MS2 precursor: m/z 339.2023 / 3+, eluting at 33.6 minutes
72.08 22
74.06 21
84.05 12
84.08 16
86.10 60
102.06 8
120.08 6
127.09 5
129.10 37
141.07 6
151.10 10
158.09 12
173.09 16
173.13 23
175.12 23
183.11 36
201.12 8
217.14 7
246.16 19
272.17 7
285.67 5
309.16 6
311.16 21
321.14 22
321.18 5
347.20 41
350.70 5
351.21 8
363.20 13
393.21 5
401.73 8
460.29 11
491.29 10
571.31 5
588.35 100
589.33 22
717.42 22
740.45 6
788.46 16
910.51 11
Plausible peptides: {"NAIKEITAR": 0.99}
Modifications: none
Precursor error: +2.8 ppm
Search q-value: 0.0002
Source protein: Protein SDA1 homolog (SDAD1, Q9NVU7)
Residues: 396-404
Protein's organism: Homo sapiens
Order not fixed by the main ion series: N1-I3
Assigned peaks: 175.12 (y1), 246.16 (y2), 347.20 (y3), 460.29 (y4), 589.33 (y5), 717.42 (y6), 571.31 (y5-H2O), 350.70 (y6-NH3++), 158.09 (a2), 74.06 (immonium T), 84.05 (immonium E-H2O), 84.08 (immonium K-NH3), 86.10 (immonium L/I), 102.06 (immonium E)
Likely also present: EVSLPKTSR/3 at m/z 339.53, with 363.20 (y3), 491.29 (y4), 588.35 (y5), 788.46 (y7)

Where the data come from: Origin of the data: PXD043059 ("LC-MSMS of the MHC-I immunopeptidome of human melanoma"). The sample derives from Homo sapiens. Note that the peptides were measured with no protease digestion. MS instrument: orbitrap.